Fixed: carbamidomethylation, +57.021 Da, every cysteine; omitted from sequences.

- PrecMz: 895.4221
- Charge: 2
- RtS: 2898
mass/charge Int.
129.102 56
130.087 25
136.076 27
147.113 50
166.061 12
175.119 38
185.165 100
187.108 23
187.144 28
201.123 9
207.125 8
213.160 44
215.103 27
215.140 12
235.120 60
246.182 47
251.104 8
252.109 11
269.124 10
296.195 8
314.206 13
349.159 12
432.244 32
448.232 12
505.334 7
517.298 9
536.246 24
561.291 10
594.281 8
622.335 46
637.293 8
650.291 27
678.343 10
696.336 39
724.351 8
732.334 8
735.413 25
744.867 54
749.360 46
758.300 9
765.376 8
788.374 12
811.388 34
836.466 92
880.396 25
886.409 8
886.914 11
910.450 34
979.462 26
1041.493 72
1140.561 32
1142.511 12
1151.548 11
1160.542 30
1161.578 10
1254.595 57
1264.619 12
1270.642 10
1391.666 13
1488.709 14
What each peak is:
1041.493 → y9
235.120 → int. PH
1254.595 → y11
129.102 → y1-H2O
744.867 → y13^2
147.113 → y1
246.182 → y2
749.360 → b7
696.336 → y12^2
910.450 → y8
811.388 → y7
432.244 → y4
1140.561 → y10
215.103 → b2
136.076 → Y immonium
650.291 → b6
979.462 → b9
130.087 → y1-NH3
880.396 → b8
536.246 → b5
187.108 → a2
1488.709 → y13
1391.666 → y12
448.232 → int. PHNV
788.374 → y14^2
886.914 → parent-NH3^2
252.109 → int. HN
678.343 → int. PHNVMV
561.291 → y5
251.104 → int. SY
886.409 → parent-H2O^2
207.125 → int. PH-CO
732.334 → b7-NH3
724.351 → y6
Best hit: DVSPHNVMVSYEGEVK 99%
Calculated monoisotopic mass: 1788.8352 Da | Mass error: -3.1 ppm | Share of listed intensity explained: 62% | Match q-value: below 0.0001 | Species: Myxococcus xanthus | Precursor neutral mass: 1788.830 Da | Residues the ladder does not order: D1-V2, G13-E14

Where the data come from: Organism(s): Myxococcus xanthus DK 1622. The sample was digested using trypsin. The instrument in this experiment was Q Exactive.